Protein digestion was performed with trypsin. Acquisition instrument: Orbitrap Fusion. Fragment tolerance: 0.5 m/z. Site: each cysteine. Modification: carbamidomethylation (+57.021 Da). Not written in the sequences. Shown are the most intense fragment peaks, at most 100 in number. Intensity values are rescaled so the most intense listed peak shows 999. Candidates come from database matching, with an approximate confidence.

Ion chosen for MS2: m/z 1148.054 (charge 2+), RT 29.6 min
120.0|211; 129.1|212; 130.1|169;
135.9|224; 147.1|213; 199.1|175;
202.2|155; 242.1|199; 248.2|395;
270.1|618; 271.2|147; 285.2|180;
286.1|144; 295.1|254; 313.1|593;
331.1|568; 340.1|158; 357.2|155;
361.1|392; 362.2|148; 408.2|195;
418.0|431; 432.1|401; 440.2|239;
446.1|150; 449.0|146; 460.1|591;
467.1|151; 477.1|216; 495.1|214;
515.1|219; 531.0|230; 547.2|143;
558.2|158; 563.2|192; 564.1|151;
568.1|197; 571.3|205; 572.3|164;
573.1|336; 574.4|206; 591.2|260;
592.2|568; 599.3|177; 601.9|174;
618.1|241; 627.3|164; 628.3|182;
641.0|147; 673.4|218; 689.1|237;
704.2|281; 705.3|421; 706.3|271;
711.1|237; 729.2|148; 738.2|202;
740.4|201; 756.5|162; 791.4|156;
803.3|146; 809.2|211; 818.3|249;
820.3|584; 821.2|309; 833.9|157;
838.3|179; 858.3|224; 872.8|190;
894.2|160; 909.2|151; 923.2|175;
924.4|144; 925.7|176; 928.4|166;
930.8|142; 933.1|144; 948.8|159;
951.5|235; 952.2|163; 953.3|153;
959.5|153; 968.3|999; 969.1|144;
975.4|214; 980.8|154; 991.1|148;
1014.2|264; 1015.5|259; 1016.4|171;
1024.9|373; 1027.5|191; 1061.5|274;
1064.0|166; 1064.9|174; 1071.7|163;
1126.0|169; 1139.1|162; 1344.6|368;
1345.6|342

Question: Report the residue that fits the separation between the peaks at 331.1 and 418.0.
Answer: The match is serine (S): gap 86.9, residue mass 87.0.

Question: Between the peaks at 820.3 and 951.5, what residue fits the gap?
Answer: That is a gap of 131.2, so it matches methionine (M) (residue mass 131.0).

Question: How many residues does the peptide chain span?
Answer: It has 22 residues.

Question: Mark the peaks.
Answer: {"147.1": "y1 +K", "331.1": "y3 +PS", "418.0": "y4 +S", "705.3": "y7 +SSL", "818.3": "y8 +I", "1061.5": "y11 +SGV", "1344.6": "y14 +PGE", "968.3": "y19^2", "1024.9": "y20^2 +L", "248.2": "b2 +SC", "361.1": "b3 +L", "820.3": "b7", "951.5": "b8 +M", "440.2": "b4-H2O", "803.3": "b7-NH3", "1139.1": "parent-H2O^2", "120.0": "imm. F", "821.2": "b7+i", "1345.6": "y14+i"}

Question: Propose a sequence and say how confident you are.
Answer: SCLPSQFMPGESGVISSLSPSK
Reliability: confident
Other contenders: n/a

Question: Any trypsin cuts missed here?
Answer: It has none.

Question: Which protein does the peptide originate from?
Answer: Modifier of mdg4 (mod(mdg4), Q86B87, Drosophila melanogaster), residues 520 to 541; number of other genes with the same peptide: 1.